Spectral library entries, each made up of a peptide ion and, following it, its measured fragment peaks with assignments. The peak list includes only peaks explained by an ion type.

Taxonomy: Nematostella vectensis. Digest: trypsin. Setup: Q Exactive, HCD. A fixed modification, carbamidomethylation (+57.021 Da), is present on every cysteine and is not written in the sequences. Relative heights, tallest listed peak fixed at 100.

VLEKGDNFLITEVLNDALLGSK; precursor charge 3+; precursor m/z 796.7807
185.166=33 (a2+)
187.073=3 (internal DA)
187.145=4 (internal IT-CO)
197.129=21 (internal IT-H2O)
199.181=9 (internal LI-CO)
201.124=10 (internal EV-CO)
203.104=14 (internal TE-CO)
213.088=11 (internal TE-H2O)
213.160=26 (b2+)
215.139=11 (internal IT)
216.136=3 (y2-H2O+)
227.176=8 (internal LI)
228.135=4 (internal LN)
229.119=9 (internal EV)
230.078=8 (internal DN)
231.098=51 (internal TE)
234.146=15 (y2+)
240.135=4 (internal EK-H2O)
258.146=4 (internal EK)
261.161=3 (internal FL)
291.167=61 (y3+)
300.157=3 (internal DAL)
301.115=12 (internal NDA)
326.172=14 (internal ITE-H2O)
330.166=21 (internal TEV)
342.204=9 (b3+)
343.162=4 (internal LND)
344.184=7 (internal ITE)
371.232=3 (internal LEK)
404.253=54 (y4+)
414.200=13 (internal LNDA)
443.252=7 (internal ITEV)
443.722=6 (b8-NH3++)
452.234=16 (b8++)
500.268=3 (b9-NH3++)
508.776=19 (b9++)
517.338=16 (y5+)
565.322=14 (b10++)
588.375=28 (y6+)
606.837=25 (b11-H2O++)
615.845=15 (b11++)
642.342=4 (b6+)
671.353=15 (b12-H2O++)
680.362=9 (b12++)
703.403=28 (y7+)
756.394=19 (b7+)
800.418=6 (y8-NH3+)
817.445=97 (y8+)
886.432=8 (b8-NH3+)
903.460=76 (b8+)
913.509=7 (y9-NH3+)
930.528=100 (y9+)
999.525=14 (b9-NH3+)
1012.571=4 (y10-NH3+)
1016.545=81 (b9+)
1029.599=52 (y10+)
1112.600=4 (b10-NH3+)
1129.627=34 (b10+)
1158.641=26 (y11+)
1212.659=4 (b11-H2O+)
1230.667=7 (b11+)
1259.692=45 (y12+)
1359.711=15 (b12+)
1372.780=15 (y13+)
1458.791=3 (b13+)
Posterior probability: 0.99